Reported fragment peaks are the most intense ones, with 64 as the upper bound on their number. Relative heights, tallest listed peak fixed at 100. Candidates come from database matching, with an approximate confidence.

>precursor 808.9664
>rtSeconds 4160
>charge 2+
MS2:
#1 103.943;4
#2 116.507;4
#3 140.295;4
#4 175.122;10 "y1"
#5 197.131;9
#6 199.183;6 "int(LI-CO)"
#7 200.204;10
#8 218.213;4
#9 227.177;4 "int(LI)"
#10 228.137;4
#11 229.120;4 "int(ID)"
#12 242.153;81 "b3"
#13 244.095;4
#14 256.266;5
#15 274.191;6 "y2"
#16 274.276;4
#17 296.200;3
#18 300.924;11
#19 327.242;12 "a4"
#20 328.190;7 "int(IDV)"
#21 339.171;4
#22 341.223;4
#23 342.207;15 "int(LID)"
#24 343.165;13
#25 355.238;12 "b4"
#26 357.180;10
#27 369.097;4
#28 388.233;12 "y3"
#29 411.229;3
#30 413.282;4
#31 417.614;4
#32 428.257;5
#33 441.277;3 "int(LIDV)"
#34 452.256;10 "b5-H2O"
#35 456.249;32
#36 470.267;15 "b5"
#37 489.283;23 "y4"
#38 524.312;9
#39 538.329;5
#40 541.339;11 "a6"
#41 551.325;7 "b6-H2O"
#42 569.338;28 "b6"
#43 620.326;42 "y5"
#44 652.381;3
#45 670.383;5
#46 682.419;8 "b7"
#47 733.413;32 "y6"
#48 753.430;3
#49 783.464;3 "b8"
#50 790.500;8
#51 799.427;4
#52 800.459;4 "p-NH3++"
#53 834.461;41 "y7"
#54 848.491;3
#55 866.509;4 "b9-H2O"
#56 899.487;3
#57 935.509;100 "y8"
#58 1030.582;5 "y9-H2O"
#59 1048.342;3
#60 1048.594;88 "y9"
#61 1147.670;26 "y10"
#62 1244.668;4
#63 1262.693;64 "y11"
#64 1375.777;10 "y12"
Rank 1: GALIDVLTTIMTNVR (confidence 99%)
Elemental formula: C70H125N19O22S; Calculated mass: 1615.8967 Da; Matched intensity: 77%; Backbone bonds with an ion: 12 of 14; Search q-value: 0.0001; Species: Leuconostoc gasicomitatum; Order not fixed by the main ion series: G1-L3

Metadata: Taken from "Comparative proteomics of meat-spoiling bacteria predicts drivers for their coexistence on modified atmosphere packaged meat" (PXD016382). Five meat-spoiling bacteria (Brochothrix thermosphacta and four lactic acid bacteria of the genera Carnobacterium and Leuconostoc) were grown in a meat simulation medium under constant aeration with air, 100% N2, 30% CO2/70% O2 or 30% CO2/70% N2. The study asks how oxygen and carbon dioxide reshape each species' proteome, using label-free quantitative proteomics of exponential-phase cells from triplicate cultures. Digestion enzyme: trypsin. Measured on Q Exactive HF-X (HCD).